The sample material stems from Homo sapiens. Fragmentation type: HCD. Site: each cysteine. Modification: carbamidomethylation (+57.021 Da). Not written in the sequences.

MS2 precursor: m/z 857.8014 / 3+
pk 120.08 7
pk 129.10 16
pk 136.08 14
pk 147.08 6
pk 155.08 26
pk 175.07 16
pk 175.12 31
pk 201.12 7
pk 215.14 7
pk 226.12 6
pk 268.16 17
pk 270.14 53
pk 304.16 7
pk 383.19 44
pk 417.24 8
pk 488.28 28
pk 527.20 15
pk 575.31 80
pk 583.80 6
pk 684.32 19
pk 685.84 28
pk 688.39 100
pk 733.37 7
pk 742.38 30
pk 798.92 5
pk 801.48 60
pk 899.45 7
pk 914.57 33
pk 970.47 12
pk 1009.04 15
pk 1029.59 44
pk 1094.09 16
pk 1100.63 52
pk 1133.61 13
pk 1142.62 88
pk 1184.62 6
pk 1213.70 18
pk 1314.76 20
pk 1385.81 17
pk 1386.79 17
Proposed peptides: {"SSLPGLDTAESKATIADLILSALER": "99%"}
PTMs: none
Calculated mass: 2570.3803 Da
Matched intensity: 80%
Backbone bonds with an ion: 17 of 24
Observed mass: 2570.382 Da
Order taken from the database: G5-L6, D7-K12
Ion assignments:
147.08  a2
155.08  int(PG)
175.07  b2
175.12  y1
201.12  int(SL)
215.14  int(TI)
268.16  int(LPG)
270.14  b3-H2O
304.16  y2
383.19  int(PGLD)
417.24  y3
488.28  y4
575.31  y5
688.39  y6
801.48  y7
914.57  y8
1009.04  y19^2
1029.59  y9
1094.09  y21^2
1100.63  y10
1133.61  y22-H2O^2
1142.62  y22^2
1213.70  y11
1314.76  y12
1385.81  y13